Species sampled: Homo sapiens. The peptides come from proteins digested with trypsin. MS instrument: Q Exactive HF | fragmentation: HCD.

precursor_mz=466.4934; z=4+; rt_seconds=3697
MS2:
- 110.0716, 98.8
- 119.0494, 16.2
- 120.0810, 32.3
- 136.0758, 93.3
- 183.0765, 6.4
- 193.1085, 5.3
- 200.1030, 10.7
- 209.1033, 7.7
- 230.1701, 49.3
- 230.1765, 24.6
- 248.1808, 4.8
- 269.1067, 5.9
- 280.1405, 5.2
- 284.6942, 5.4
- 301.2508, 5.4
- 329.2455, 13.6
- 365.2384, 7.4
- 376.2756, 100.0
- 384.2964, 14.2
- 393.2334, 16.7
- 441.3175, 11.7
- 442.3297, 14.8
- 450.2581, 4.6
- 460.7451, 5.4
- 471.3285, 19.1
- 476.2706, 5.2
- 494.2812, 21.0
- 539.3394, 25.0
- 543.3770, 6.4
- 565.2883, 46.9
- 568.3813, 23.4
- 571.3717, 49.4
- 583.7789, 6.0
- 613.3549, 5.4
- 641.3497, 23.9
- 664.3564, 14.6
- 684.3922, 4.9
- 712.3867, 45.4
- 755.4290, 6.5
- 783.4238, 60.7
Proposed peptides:
1. [+229.1629]-YTFAAHMDGTYK[+229.1629], confident
Calculated monoisotopic mass: 1861.9439 Da | Mass error: +0.3 ppm | Intensity explained: 68% | Bond coverage: 9 of 11 | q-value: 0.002 | Protein: Transmembrane emp24 domain-containing protein 2 (TMED2, Q15363) | Location: 80-91 | Protein's organism: Homo sapiens | Neutral mass: 1861.944 Da | Order not fixed by the main ion series: M7-D8, G9-T10
What each peak is: 376.2756 = y1+ | 539.3394 = y2+ | 393.2334 = b1+ | 494.2812 = b2+ | 641.3497 = b3+ | 712.3867 = b4+ | 783.4238 = b5+ | 460.7451 = b6++ | 583.7789 = b8++ | 476.2706 = b2-H2O+ | 365.2384 = a1+ | 613.3549 = a3+ | 684.3922 = a4+ | 755.4290 = a5+ | 209.1033 = int AH | 269.1067 = int HM | 280.1405 = int AAH | 110.0716 = immonium H | 120.0810 = immonium F | 136.0758 = immonium Y | 230.1701 = whole tag